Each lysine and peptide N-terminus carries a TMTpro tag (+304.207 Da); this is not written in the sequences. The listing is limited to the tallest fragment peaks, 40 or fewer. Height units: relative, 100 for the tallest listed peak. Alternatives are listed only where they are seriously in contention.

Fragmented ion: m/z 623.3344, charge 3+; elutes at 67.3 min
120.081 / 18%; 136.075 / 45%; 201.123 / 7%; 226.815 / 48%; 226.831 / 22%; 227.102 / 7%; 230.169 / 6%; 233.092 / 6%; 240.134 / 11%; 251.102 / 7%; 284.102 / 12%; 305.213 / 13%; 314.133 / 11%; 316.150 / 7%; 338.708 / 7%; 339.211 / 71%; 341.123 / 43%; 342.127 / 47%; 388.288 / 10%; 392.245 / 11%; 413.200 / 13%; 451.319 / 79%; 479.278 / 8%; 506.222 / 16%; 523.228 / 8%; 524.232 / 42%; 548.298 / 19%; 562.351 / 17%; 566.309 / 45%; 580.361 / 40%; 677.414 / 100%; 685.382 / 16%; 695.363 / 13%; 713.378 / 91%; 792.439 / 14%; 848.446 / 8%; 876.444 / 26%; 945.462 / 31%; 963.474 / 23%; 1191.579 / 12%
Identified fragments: 451.319: y1 +K, 580.361: y2 +E, 677.414: y3 +P, 339.211: y3++, 792.439: y4 +D, 695.363: y9++, 392.245: b1 +S, 479.278: b2 +S, 566.309: b3 +S, 713.378: b4 +F, 876.444: b5 +Y, 963.474: b6 +S, 1191.579: b8 +LD, 562.351: y2-H2O, 548.298: b3-H2O, 945.462: b6-H2O, 685.382: a4, 848.446: a5, 201.123: int(SL), 227.102: int(PE), 233.092: int(YS-H2O), 251.102: int(YS), 316.150: int(SLD), 342.127: int(DPE), 413.200: int(SLDP), 120.081: imm F, 136.075: imm Y, 305.213: intact tag
Possible peptides: {"SSSFYSLDPEK": "99%"}
Modified residues: only the fixed ones | Calculated mass: 1866.9860 Da | Precursor error: -2.5 ppm | Share of listed intensity explained: 77% | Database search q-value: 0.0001 | Protein's organism: Bdellovibrio bacteriovorus | Precursor neutral mass: 1866.981 Da

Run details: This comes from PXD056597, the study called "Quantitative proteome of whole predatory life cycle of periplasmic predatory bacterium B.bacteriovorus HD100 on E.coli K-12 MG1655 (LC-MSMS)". Derived from Bdellovibrio bacteriovorus HD100. Recorded for this sample: strain: HD100 and K-12 MG1655; material: cell pellet; genotype: wild type; medium: Ca/HEPES buffer. Proteolytic enzyme: trypsin. Instrument | Orbitrap Fusion Lumos.